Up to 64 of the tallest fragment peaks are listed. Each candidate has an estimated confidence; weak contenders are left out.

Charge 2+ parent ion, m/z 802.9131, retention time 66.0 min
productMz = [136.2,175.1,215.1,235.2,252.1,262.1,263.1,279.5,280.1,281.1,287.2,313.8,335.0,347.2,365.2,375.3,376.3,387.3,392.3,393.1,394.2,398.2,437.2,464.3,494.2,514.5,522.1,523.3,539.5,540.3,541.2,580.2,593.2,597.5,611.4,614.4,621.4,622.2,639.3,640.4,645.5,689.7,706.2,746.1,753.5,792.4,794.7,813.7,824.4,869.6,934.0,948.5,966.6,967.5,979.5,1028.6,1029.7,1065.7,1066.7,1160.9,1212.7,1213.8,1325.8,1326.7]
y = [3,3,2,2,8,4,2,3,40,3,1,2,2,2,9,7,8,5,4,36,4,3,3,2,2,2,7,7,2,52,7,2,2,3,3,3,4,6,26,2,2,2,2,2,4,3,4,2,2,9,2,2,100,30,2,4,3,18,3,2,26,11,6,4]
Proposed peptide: [+27.9949]-NHLFVPGPTNIPDR
Match confidence: very likely
Runners-up: none found
Modified residues: formylation on the N-terminus | Chemical formula: C72H109N21O21 | Calculated monoisotopic mass: 1603.8107 Da | Precursor error: +0.6 ppm | Intensity explained: 83% | Bonds covered: 8 of 13 | From protein: Serine--glyoxylate aminotransferase (KEC54_10185, A0AAX3WMZ9) | Position in protein: 10-23 | Precursor neutral mass: 1603.812 Da | Stretches of unproven order: N1-H2, G7-T9, N10-I11, P12-D13
Identified fragments:
y1 175.1
a2 252.1
b2-H2O 262.1
b2 280.1
a3 365.2
b3-H2O 375.3
b3-NH3 376.3
y3 387.3
b3 393.1
b3 isotope 394.2
b4-H2O 522.1
b4 540.3
b4 isotope 541.2
a5 611.4
y5 614.4
b5-H2O 621.4
b5-NH3 622.2
b5 639.3
b5 isotope 640.4
y8 869.6
y9-H2O 948.5
y9 966.6
y9 isotope 967.5
y10 1065.7
y10 isotope 1066.7
y11 1212.7
y11 isotope 1213.8
y12 1325.8
y12 isotope 1326.7

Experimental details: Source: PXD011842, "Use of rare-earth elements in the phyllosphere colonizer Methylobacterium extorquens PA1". Species: Methylorubrum extorquens PA1. Recorded for this sample: strain: PA1; material: bacterial cells. Proteins were cut into peptides with trypsin. Instrument = Orbitrap Fusion; fragmentation = HCD. Fragment tolerance: 0.5 m/z.